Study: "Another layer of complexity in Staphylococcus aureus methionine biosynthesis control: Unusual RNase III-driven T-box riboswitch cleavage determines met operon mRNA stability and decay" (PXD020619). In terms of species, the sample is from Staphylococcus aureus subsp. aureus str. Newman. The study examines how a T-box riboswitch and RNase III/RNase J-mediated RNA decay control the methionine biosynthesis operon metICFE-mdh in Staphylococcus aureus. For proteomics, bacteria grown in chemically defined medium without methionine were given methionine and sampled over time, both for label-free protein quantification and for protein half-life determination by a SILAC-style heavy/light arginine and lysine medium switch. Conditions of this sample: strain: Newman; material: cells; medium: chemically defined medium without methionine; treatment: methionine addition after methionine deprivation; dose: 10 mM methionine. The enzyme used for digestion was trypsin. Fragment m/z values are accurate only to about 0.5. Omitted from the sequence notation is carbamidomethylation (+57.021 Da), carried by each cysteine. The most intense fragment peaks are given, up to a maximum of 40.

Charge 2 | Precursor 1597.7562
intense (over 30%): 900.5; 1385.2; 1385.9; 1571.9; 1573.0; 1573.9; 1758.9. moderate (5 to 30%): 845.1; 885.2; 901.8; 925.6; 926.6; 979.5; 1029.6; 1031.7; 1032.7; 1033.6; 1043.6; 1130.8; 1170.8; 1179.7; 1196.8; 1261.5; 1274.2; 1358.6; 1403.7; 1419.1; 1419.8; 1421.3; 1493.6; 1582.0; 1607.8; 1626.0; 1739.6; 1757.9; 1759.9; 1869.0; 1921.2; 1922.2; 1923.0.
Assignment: NQLAPGTEGGFTTYWPTNEVMPIFDAAMK[Label:13C(6)15N(2)] (confidence 85%) or other (confidence 15%)
Formula: C138[13C]6H212N32[15N]2O44S2 | Precursor error: -0.1 ppm | Matched intensity: 26% | Bond coverage: 6 of 28 | Protein match: Aconitate hydratase A (acnA, P63433) | Residues: 737-765 | Taxon: Staphylococcus aureus | Precursor neutral mass: 3193.498 Da
Marked peaks: 1573.0 is y14 isotope, 1571.9 is y14, 900.5 is y8, 1130.8 is y10, 1757.9 is y15, 1419.8 is b14-H2O, 925.6 is b10, 1031.7 is y9